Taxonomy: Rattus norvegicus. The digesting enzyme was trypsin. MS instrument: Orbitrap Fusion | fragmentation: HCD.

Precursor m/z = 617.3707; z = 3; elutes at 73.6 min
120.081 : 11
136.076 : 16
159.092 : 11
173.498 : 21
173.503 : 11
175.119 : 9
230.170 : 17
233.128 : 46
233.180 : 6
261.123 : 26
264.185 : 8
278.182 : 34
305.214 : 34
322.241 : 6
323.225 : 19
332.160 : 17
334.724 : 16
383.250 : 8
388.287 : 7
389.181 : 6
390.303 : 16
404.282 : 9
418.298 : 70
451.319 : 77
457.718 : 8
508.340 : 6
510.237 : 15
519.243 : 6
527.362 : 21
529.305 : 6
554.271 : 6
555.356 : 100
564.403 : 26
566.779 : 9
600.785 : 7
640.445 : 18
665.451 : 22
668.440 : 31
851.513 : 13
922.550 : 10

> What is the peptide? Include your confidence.
(tmtpro)-LHIPYAGETLK(tmtpro)
Assignment confidence: almost certain, 99%
Other candidates: none close

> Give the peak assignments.
451.32 (y1) | 564.40 (y2) | 665.45 (y3) | 851.51 (y5) | 922.55 (y6) | 418.30 (b1) | 555.36 (b2) | 278.18 (b2(2+)) | 668.44 (b3) | 334.72 (b3(2+)) | 383.25 (b4(2+)) | 390.30 (a1) | 527.36 (a2) | 640.45 (a3) | 233.13 (int. PY-28) | 261.12 (int. PY) | 332.16 (int. PYA) | 389.18 (int. PYAG) | 136.08 (Imm-Y) | 305.21 (intact tag)

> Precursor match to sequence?
theoretical_mz=617.3726; error=-3.0 ppm.

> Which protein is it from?
BRISC and BRCA1-A complex member 2 (Babam2, Q6P7Q1), residues 58 to 68.